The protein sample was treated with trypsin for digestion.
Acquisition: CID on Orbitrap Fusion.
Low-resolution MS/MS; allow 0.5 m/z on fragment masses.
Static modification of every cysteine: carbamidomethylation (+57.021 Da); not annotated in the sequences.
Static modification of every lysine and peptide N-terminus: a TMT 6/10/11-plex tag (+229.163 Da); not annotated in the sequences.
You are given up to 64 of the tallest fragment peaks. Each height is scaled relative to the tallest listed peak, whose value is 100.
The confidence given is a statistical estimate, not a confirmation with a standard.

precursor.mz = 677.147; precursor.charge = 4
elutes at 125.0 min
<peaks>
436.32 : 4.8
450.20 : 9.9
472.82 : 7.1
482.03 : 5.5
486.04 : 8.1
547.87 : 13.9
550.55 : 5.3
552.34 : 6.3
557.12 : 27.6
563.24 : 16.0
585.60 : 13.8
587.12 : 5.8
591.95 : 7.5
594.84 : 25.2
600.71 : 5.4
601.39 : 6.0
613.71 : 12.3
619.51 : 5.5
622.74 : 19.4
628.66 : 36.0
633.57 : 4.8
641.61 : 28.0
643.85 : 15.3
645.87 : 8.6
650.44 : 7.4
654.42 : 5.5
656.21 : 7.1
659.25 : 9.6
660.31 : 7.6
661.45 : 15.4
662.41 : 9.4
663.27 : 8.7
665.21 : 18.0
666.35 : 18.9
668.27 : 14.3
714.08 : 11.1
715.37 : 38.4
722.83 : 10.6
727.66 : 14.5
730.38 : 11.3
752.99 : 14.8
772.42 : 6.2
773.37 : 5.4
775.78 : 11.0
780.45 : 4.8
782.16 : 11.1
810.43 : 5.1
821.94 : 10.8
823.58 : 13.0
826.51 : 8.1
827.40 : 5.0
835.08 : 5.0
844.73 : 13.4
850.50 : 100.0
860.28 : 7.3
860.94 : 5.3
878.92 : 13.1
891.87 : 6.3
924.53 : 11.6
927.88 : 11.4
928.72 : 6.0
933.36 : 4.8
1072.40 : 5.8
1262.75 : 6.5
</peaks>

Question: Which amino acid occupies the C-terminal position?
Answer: R (arginine).

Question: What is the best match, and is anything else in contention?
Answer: QRPLQAYKPGALTFLLSMGR
Posterior probability: 95%

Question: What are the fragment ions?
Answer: 450.20 y4; 563.24 y5; 823.58 y7; 924.53 y8; 1262.75 y12; 810.43 y13^2; 927.88 y15^2; 835.08 b11^2; 628.66 b13^3; 1072.40 b15^2; 715.37 b15^3; 752.99 b16^3; 782.16 b17^3; 844.73 b19^3